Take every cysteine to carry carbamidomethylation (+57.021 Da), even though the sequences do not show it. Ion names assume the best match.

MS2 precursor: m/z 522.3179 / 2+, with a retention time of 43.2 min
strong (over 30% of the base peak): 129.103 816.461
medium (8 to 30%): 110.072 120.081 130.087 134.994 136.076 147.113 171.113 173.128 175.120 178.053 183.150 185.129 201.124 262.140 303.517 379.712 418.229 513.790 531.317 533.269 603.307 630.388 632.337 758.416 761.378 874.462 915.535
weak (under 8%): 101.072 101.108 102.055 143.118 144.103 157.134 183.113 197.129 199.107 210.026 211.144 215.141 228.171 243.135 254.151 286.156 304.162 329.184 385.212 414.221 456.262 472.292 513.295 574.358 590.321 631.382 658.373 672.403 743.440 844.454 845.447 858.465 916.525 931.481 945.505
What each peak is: 147.113: y1 | 262.140: y2 | 418.229: y4 | 531.317: y5 | 630.388: y6 | 816.461: y7 | 915.535: y8 | 228.171: b2 | 129.103: y1-H2O | 130.087: y1-NH3 | 513.295: y5-H2O | 211.144: b2-NH3 | 101.108: a1 | 385.212: internal-IGVD | 456.262: internal-WVIG
Top candidate: KVWVIGVDK, almost certain
Modified residues: none; Chemical formula: C50H82N12O12; Calculated monoisotopic mass: 1042.6175 Da; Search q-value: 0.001; Measured neutral mass: 1042.621 Da

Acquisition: The origin of the sample is Cohnella sp. Enzyme: trypsin. Fragmentation was carried out by HCD, with Q Exactive HF as the instrument.